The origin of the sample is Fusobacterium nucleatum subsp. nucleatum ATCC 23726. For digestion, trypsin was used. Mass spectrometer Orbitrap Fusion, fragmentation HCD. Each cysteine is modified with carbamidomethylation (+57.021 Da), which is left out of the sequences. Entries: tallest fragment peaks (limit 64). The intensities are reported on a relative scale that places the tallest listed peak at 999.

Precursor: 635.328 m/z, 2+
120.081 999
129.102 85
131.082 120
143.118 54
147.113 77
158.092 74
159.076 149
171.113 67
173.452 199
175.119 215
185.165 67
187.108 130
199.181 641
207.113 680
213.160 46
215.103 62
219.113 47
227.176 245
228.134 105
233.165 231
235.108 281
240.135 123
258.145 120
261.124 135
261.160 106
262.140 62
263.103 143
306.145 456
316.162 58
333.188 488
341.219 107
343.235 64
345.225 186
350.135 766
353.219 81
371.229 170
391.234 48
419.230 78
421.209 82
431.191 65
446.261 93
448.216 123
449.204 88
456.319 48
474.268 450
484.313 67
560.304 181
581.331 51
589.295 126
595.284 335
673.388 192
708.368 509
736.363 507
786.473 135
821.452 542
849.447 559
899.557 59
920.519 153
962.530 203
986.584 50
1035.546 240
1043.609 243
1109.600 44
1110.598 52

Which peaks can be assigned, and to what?
y1 +R (175.12), y3 +TG (333.19), y4 +D (448.22), y5 +F (595.28), y6 +L (708.37), y7 +L (821.45), y8 +V (920.52), y9 +D (1035.55), b2 +SF (235.11), b3 +D (350.14), b4 +V (449.20), y1-NH3 (158.09), y3-NH3 (316.16), b4-H2O (431.19), a2 (207.11), a4 (421.21), internal-TG-CO (131.08), internal-TG (159.08), internal-VL-CO (185.17), internal-DV-CO (187.11), internal-VL (213.16), internal-DV (215.10), internal-LF-CO (233.17), internal-LF (261.16), internal-FD (263.10), imm F (120.08)

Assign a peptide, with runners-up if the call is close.
  SFDVLLFDTGR, 99%
Further peaks fit a co-eluting peptide: ILGSLLINIADK (2+), giving y1 (147.11), b2 (227.18), y2 (262.14), b4 (371.23), y4 (446.26), b5 (484.31), y5 (560.30), y6 (673.39), y7 (786.47), y8 (899.56), y9 (986.58), y10 (1043.61)